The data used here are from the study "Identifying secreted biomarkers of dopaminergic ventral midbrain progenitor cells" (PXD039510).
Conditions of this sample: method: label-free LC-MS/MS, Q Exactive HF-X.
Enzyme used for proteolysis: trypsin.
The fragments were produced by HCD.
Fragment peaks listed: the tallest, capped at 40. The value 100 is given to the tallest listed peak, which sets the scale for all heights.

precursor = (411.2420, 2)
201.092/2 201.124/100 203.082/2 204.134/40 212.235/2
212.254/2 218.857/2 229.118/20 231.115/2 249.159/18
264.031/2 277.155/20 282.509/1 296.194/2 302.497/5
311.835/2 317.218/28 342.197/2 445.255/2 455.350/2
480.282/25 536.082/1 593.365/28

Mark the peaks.
201.124 -> a2; 204.134 -> y2; 229.118 -> b2; 249.159 -> int LY-28; 277.155 -> int LY; 317.218 -> y3; 480.282 -> y4; 593.365 -> y5

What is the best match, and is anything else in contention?
DLLYIGK
Probability: 98%

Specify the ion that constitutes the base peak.
The annotation at m/z 201.124 is a2, which stands for the first 2 residues (DL), charge 1+, minus CO.

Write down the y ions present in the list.
y2, y3, y4 and y5.